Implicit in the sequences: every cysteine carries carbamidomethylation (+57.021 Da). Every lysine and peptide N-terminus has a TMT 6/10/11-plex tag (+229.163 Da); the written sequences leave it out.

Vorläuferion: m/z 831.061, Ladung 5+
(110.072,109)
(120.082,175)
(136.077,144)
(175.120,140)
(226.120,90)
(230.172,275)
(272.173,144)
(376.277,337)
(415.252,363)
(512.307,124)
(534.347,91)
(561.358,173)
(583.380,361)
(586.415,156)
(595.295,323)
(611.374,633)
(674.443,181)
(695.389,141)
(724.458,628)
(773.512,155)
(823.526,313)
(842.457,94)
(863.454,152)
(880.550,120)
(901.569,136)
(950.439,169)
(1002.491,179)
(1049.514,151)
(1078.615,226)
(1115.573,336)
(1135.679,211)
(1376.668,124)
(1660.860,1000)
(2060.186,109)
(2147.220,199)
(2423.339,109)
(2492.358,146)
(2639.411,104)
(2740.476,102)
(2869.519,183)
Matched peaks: 376.277 (y(1) +K), 561.358 (y(3) +NA), 674.443 (y(4) +L), 773.512 (y(5) +V), 901.569 (y(6) +Q), 1135.679 (y(8) +PH), 2060.186 (y(16)), 2147.220 (y(17) +S), 2740.476 (y(22)), 2869.519 (y(23) +E), 415.252 (b(2) +GQ), 512.307 (b(3) +P), 611.374 (b(4) +V), 724.458 (b(5) +L), 823.526 (b(6) +V), 880.550 (b(7) +G), 583.380 (a(4)), 226.120 (internal-QP), 110.072 (immonium H), 136.077 (immonium Y), 230.172 (whole tag)
Match: GQPVLVGTTSIETSEYLSGLLDREQLPHQVLNAK
Match confidence: confident, 99%
Alternatives: none
Modified residues: only the fixed ones
Calculated mass: 4150.2680 Da
Backbone bonds with an ion: 16 of 33
Protein's organism: Cupriavidus necator

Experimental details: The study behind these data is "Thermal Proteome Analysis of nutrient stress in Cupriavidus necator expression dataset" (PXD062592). Sample source (organism): Cupriavidus necator H16. Protease for the digest: trypsin. Analysis was carried out on Q Exactive. Note that fragments of known charge are reported as if singly charged.